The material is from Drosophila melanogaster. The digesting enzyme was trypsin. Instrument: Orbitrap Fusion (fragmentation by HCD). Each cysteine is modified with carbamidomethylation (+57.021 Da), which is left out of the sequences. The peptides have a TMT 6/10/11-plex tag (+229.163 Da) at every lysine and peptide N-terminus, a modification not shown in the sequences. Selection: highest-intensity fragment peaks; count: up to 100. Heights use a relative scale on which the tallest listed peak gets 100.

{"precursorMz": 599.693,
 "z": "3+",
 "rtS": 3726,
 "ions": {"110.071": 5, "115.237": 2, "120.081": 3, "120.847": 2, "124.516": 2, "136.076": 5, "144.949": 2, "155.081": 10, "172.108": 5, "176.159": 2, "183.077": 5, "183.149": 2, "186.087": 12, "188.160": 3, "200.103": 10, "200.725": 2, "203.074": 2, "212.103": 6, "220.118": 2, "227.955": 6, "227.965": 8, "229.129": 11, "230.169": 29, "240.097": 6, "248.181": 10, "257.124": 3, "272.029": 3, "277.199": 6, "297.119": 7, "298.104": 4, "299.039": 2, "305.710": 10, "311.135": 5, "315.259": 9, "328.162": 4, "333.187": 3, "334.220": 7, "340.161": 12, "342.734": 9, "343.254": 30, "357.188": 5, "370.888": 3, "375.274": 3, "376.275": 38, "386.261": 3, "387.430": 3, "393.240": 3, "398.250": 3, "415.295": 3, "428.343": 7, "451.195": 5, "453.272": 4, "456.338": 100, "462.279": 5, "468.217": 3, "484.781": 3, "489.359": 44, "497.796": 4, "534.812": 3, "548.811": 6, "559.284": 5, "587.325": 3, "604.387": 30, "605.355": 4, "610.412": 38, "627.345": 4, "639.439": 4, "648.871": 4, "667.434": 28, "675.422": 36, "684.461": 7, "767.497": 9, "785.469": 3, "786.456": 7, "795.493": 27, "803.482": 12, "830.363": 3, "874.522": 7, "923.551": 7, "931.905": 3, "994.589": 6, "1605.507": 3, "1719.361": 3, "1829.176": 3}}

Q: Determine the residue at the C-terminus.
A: Lysine (K)

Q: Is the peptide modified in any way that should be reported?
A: None.

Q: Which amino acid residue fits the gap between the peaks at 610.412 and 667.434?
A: It works out to 57.022, which fits glycine (G) (residue mass 57.021).

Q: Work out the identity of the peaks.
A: 155.08 internal PG, 172.11 internal QA-28, 186.09 internal GQ, 200.10 internal QA, 212.10 internal PGG, 229.13 internal QQ-28, 230.17 whole tag, 257.12 internal QQ, 315.26 a(1), 328.16 internal QQA, 340.16 internal PGGQ, 343.25 b(1), 376.28 y(1), 393.24 y(5)-18^2, 428.34 a(2), 456.34 b(2), 468.22 internal PGGQQ, 489.36 y(2), 604.39 y(3), 610.41 b(4), 639.44 a(5), 667.43 b(5), 675.42 y(4), 767.50 a(6), 785.47 y(5)-18, 786.46 y(5)-17, 795.49 b(6), 803.48 y(5), 874.52 y(6), 923.55 b(7), 994.59 b(8)

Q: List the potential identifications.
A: LLPGGQQAQADLK
How sure: high
Alternative assignments: -